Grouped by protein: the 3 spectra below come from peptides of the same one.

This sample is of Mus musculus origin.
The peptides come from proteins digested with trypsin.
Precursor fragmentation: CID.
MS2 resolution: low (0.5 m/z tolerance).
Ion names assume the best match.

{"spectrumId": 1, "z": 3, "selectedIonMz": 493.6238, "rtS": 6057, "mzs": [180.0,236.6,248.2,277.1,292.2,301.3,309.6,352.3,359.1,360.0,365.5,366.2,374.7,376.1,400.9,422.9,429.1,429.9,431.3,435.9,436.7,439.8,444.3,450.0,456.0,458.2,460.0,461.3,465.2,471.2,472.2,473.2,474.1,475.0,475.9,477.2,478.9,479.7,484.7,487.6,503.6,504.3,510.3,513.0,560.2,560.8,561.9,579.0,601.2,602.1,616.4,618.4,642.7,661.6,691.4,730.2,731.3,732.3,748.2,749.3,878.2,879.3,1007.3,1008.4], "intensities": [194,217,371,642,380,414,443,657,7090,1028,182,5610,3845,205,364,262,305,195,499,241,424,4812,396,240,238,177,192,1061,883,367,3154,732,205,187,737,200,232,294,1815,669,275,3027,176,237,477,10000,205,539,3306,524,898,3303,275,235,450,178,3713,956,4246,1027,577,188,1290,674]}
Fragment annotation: 359.1 [y3 +PSR], 472.2 [y4 +L], 601.2 [y5 +E], 301.3 [y5++], 748.2 [y6 +F], 374.7 [y6++], 471.2 [b2 +[+229.1629]-LQ], 618.4 [b3 +F], 731.3 [b4 +L], 878.2 [b5 +F], 439.8 [b5++], 1007.3 [b6 +E], 504.3 [b6++], 560.8 [b7++ +L], 360.0 [y3 iso1], 473.2 [y4 iso1], 602.1 [y5 iso1], 732.3 [b4 iso1], 749.3 [y6 iso1], 879.3 [b5 iso1]
Proposed sequence: [+229.1629]-LQFLFELPSR
Confidence: 99%

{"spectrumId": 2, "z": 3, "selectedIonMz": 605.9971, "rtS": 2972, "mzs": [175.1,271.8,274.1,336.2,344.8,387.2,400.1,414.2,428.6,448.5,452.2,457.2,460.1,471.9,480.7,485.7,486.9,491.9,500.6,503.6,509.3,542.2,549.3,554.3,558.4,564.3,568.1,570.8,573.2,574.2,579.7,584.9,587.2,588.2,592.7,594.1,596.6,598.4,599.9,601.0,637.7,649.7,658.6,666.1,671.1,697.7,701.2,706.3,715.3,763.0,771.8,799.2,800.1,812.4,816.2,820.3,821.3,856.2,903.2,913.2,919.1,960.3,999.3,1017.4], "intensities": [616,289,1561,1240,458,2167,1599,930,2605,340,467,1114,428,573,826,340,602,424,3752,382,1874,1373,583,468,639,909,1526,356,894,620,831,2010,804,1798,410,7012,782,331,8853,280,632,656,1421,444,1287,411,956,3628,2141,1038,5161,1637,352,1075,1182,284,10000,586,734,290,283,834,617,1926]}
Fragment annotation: 175.1 [y1 +R], 274.1 [y2 +V], 387.2 [y3 +L], 587.2 [y5 +SL], 701.2 [y6 +N], 816.2 [y7 +D], 452.2 [y8++ +S], 960.3 [y9 +G], 480.7 [y9++], 1017.4 [y10 +G], 509.3 [y10++], 573.2 [y11++ +Q], 637.7 [y12++ +E], 414.2 [b2 +[+229.1629]-LA], 542.2 [b3 +Q], 671.1 [b4 +E], 856.2 [b6 +QG], 913.2 [b7 +G], 457.2 [b7++], 500.6 [b8++ +S], 558.4 [b9++ +D], 658.6 [b11++ +NS], 715.3 [b12++ +L], 771.8 [b13++ +L], 821.3 [b14++ +V], 564.3 [y11-H2O++], 549.3 [b9-H2O++], 706.3 [b12-H2O++], 763.0 [b13-H2O++], 812.4 [b14-H2O++], 599.9 [parent-H2O+++]
Proposed sequence: [+229.1629]-LAQEQGGSDNSLLVR
Confidence: 99%

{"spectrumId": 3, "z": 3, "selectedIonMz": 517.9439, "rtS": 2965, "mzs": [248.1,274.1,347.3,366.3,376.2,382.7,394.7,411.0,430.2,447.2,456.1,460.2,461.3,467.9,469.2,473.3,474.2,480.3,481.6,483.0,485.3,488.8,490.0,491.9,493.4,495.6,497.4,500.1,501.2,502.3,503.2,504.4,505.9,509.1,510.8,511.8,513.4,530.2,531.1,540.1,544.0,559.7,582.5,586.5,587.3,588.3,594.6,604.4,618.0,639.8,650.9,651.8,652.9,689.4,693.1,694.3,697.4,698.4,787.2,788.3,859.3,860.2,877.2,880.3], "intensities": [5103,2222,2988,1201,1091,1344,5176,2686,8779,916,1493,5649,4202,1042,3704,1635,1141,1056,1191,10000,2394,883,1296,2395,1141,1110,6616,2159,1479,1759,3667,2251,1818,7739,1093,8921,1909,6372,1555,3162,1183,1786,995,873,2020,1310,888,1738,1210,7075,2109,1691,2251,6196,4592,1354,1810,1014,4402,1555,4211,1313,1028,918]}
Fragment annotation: 274.1 [y2 +VR], 473.3 [y4 +QA], 530.2 [y5 +G], 693.1 [y6 +Y], 347.3 [y6++], 382.7 [y7++ +A], 467.9 [y9++ +LG], 859.3 [b6], 430.2 [b6++], 540.1 [b8++ +YG], 604.4 [b9++ +Q], 639.8 [b10++ +A], 689.4 [b11++ +V], 531.1 [y5 iso1], 860.2 [b6 iso1]
Proposed sequence: [+229.1629]-C[+57.0215]VELGAYGQAVR
Confidence: 99%

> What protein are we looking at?
Vacuolar protein sorting-associated protein 51 homolog (Vps51, Q3UVL4).

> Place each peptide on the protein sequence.
LQFLFELPSR (177-186), CVELGAYGQAVR (190-201), LAQEQGGSDNSLLVR (356-370).

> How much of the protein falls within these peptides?
The peptides cover 37 of the 782 residues, i.e. 5%.